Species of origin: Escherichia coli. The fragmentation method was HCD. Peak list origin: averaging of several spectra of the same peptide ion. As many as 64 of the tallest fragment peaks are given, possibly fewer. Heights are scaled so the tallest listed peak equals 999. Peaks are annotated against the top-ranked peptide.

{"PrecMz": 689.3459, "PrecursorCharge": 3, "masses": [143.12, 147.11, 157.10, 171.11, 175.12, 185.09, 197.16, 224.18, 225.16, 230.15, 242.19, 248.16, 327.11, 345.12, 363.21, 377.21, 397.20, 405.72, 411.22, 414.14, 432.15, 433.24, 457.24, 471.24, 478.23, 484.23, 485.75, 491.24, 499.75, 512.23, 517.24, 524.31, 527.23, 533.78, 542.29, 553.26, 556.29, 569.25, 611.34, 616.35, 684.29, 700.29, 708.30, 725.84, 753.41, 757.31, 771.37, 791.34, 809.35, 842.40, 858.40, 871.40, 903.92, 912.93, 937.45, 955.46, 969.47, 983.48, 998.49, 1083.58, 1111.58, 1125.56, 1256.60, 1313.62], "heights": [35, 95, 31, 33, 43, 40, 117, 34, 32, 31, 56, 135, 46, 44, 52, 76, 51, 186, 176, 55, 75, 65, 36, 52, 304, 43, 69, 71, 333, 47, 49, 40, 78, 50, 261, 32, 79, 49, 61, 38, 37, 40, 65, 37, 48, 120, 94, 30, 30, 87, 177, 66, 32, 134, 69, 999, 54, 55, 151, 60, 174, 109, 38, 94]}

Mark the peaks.
* 147.11 = y1+
* 248.16 = y2+
* 411.22 = y3+
* 524.31 = y4+
* 611.34 = y5+
* 771.37 = y6+
* 858.40 = y7+
* 955.46 = y8+
* 478.23 = y8++
* 1125.56 = y10+
* 1256.60 = y11+
* 1313.62 = y12+
* 725.84 = y13++
* 912.93 = y17++
* 969.47 = y18++
* 242.19 = b2+
* 616.35 = b6+
* 753.41 = b7+
* 377.21 = b7++
* 405.72 = b8++
* 471.24 = b9++
* 998.49 = b10+
* 499.75 = b10++
* 1111.58 = b11+
* 556.29 = b11++
* 230.15 = y2-H2O+
* 937.45 = y8-H2O+
* 903.92 = y17-H2O++
* 224.18 = b2-H2O+
* 225.16 = b2-NH3+
* 397.20 = b8-NH3++
* 491.24 = b10-NH3++
* 1083.58 = a11+
* 143.12 = int(GI-CO)
* 157.10 = int(PS-CO)
* 171.11 = int(GI)
* 185.09 = int(PS)
* 327.11 = int(PSC(cam)-H2O)
* 345.12 = int(PSC(cam))
* 432.15 = int(PSC(cam)S)
* 708.30 = int(PSC(cam)SIY)

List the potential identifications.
{"KISVMGHGMGIPSC(cam)SIYTK": "99%"}

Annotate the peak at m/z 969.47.
Ion y18++ is the peak at m/z 969.47: the last 18 residues (ISVMGHGMGIPSCSIYTK), charge 2+.